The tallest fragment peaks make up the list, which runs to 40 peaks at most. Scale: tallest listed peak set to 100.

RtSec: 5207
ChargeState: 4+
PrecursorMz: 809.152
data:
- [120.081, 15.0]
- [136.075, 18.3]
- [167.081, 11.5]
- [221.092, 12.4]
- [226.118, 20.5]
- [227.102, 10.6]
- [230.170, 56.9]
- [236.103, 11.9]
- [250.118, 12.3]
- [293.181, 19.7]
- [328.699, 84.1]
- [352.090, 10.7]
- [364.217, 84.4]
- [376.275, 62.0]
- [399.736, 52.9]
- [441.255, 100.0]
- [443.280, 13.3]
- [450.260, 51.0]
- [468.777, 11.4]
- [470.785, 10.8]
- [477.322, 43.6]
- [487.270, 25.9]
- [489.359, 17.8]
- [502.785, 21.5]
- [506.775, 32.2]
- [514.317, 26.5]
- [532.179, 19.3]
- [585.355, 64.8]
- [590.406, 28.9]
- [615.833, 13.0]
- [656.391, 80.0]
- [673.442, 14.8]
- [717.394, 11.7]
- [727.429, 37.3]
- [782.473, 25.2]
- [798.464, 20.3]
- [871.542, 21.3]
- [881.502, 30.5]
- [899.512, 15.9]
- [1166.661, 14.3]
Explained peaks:
  376.28 y1
  477.32 y2
  590.41 y3
  443.28 b3
  514.32 b4
  585.36 b5
  656.39 b6
  727.43 b7
  798.46 b8
  899.51 b9
  673.44 y4-CH4SO
  871.54 y6-CH4SO
  502.79 y7-H3PO4^2+
  615.83 y9-H3PO4^2+
  881.50 b9-H2O
  230.17 tag ion
Peptide candidates:
- [TMT6plex]-AAAAAAAATMALAAPSSPT[Phospho]PES[Phospho]PTM[Oxidation]LTK[TMT6plex], probability 30%
- [TMT6plex]-AAAAAAAATMALAAPSS[Phospho]PTPES[Phospho]PTM[Oxidation]LTK[TMT6plex], probability 30%
- [TMT6plex]-AAAAAAAATMALAAPS[Phospho]SPTPES[Phospho]PTM[Oxidation]LTK[TMT6plex], probability 10%
The doubt is over which residue is modified.
Observed mass: 3232.579 Da

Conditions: Biological source: Homo sapiens. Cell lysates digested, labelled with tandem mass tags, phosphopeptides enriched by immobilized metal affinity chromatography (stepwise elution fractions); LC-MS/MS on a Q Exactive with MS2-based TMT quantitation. The protease here was trypsin. MS instrument: Q Exactive.